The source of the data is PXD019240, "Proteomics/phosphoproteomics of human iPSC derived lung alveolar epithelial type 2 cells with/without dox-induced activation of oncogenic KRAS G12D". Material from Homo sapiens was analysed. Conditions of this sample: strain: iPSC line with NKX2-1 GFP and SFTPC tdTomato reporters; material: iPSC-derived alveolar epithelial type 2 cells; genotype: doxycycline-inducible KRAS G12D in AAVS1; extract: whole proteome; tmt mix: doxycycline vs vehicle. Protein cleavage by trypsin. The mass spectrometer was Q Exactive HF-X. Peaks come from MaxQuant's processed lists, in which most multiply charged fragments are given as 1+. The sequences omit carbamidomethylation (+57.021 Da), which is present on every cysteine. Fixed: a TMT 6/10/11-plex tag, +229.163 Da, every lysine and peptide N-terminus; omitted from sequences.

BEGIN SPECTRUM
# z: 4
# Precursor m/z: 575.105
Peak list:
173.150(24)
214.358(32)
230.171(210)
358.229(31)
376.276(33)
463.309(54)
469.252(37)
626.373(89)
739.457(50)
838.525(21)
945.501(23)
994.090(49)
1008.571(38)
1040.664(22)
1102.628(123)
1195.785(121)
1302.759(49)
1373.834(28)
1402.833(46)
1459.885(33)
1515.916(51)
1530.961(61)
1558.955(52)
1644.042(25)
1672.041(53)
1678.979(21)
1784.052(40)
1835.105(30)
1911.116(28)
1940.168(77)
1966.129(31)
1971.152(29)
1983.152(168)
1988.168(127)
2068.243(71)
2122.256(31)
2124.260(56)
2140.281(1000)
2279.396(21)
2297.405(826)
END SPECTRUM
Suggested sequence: QGQSKDKVIYSK (99%)
Molecular formula: C92[13C]16H181N21[15N]4O28
Theoretical neutral mass: 2296.3926 Da
Matched intensity: 48%
Bonds covered: 7 of 11
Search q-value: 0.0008
Protein: SNW domain-containing protein 1 (SNW1, Q13573)
Residues: 104-115
Neutral mass: 2296.391 Da
Stretches of unproven order: G2-D6
What each peak is:
230.171: cleaved tag
358.229: b1
376.276: y1
463.309: y2
626.373: y3
739.457: y4
838.525: y5
1102.628: b6
1195.785: y6
1459.885: b7
1530.961: a8
1558.955: b8
1644.042: a9
1672.041: b9
1835.105: b10
1940.168: y11
2297.405: prec